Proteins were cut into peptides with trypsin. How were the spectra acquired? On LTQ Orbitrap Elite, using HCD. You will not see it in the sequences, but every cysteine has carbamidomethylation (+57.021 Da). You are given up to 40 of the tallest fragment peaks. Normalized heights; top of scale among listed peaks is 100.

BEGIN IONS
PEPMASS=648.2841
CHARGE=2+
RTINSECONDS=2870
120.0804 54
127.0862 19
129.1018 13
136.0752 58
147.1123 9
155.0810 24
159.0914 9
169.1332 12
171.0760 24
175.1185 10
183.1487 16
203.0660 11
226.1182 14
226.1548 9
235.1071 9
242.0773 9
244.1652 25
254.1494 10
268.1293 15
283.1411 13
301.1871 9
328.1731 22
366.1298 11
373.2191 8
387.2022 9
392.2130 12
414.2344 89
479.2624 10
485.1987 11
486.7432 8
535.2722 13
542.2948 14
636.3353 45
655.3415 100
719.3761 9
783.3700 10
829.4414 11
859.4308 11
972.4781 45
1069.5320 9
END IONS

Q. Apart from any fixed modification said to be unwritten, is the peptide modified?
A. Yes, oxidation on M5.

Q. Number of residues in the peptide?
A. Length: 11 residues.

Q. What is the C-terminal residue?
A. Lysine, i.e. K.

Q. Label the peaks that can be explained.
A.
m/z 147.1123: y1 +K
m/z 392.2130: y4 +STG
m/z 636.3353: y6 +PF
m/z 783.3700: y7 +M[Oxidation]
m/z 203.0660: b2 +SD
m/z 366.1298: b3 +Y
m/z 129.1018: y1-H2O
m/z 719.3761: y7-CH4SO
m/z 120.0804: imm(F)
m/z 136.0752: imm(Y)

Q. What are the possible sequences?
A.
* SDYFM[Oxidation]PFSTGK (almost certain, 99%)

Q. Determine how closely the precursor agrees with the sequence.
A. Since the calculated m/z is 648.2843, the error works out to -0.3 ppm.

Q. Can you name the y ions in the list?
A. y1, y4, y6 and y7.

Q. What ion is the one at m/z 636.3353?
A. The peak at m/z 636.3353 is the ion y6, which here means the last 6 residues (PFSTGK), charge 1+.

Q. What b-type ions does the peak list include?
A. b2 and b3.